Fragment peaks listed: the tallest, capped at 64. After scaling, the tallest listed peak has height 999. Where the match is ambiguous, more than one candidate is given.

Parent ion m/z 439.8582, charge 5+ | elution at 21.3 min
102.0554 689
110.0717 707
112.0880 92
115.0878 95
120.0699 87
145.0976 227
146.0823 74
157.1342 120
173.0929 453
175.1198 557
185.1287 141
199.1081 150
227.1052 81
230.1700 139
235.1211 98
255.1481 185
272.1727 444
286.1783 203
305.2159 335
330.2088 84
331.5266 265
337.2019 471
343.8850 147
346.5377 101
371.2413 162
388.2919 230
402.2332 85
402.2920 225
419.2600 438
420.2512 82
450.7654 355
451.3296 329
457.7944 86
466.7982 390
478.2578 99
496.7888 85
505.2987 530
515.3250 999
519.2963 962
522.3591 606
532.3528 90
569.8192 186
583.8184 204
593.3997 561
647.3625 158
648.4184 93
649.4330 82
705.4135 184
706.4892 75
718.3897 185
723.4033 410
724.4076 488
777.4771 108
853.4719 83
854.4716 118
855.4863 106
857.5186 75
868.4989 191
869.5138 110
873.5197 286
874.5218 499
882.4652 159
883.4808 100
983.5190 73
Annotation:
ion	m/z
y1	175.1198
y2	272.1727
y3	371.2413
y5++	466.7982
y6++	515.3250
y6+++	343.8850
b1	419.2600
b5++	450.7654
b6++	519.2963
b7++	583.8184
y2-NH3	255.1481
y5-H2O++	457.7944
immonium E	102.0554
immonium H	110.0717
immonium R-NH3	112.0880
tag ion	305.2159
What it could be:
1. [+304.2071]-NLDRPHEPEK[+304.2071]VPR (0.99)
Modified residues: a TMTpro tag on the N-terminus and a TMTpro tag on K10
Formula: C84[13C]14H161N25[15N]4O27
Theoretical neutral mass: 2194.2468 Da
Mass error: +3.6 ppm
Share of listed intensity explained: 42%
Cleavages seen: 8 of 12
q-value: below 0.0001
Species: Mus musculus
Precursor neutral mass: 2194.255 Da
Order taken from the database: L2-P5, E9-K10

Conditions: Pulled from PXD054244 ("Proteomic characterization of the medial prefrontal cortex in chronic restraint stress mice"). Sample source (organism): Mus musculus. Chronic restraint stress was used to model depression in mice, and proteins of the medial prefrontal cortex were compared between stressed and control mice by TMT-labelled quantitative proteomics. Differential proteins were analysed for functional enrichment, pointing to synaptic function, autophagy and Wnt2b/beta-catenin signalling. Sample conditions: material: medial prefrontal cortex. enzyme=trypsin. Instrument = Orbitrap Fusion Lumos.